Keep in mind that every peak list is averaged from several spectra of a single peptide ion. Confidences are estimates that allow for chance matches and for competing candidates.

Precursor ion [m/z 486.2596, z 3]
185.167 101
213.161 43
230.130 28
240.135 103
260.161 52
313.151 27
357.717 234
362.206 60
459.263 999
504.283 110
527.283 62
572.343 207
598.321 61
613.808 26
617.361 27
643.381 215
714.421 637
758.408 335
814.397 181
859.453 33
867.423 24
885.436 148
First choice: VIGAADATDAIPSGAK (prob. 99%)
Chemical formula: C62H105N17O23
Monoisotopic mass: 1455.7569 Da
Matched intensity: 69%
Bonds covered: 8 of 15
Residues whose order the peaks leave open: V1-I2, G3-D6, S13-K16
Ions assigned: 362.206: y(4)+, 459.263: y(5)+, 230.130: y(5)++, 572.343: y(6)+, 643.381: y(7)+, 758.408: y(8)+, 859.453: y(9)+, 213.161: b(2)+, 527.283: b(6)+, 598.321: b(7)+, 814.397: b(9)+, 885.436: b(10)+, 613.808: y(14)-H2O++, 867.423: b(10)-H2O+, 185.167: a(2)+, 313.151: int(PSGA)

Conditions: The sample was obtained from Zea mays. Ion dissociation was performed by CID.